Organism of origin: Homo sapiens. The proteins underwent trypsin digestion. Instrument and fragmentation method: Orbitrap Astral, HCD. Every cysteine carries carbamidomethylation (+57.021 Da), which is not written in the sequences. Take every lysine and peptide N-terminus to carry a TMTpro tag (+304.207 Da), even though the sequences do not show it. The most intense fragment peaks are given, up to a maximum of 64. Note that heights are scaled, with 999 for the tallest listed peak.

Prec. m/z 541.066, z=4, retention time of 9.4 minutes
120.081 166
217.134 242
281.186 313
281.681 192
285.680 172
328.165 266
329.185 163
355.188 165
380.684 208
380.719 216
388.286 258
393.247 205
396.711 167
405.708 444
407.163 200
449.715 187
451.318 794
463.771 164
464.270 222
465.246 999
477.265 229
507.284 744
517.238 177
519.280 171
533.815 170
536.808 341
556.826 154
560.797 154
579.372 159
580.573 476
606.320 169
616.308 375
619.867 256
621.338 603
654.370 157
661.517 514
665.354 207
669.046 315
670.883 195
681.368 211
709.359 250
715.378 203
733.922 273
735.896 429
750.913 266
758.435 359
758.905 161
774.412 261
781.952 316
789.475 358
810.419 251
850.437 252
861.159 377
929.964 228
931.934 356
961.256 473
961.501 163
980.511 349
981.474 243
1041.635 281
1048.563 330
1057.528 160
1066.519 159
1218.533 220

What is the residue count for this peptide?
The peptide has 14 residues.

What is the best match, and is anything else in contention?
#1 VSNALHSVEVELQK, almost certain

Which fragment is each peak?
* 281.681 = y2-NH3^2+
* 451.318 = y1
* 463.771 = b6^2+
* 507.284 = b7^2+
* 536.808 = p-NH3^4+
* 556.826 = b8^2+
* 579.372 = y2
* 621.338 = b9^2+
* 670.883 = b10^2+
* 789.475 = b5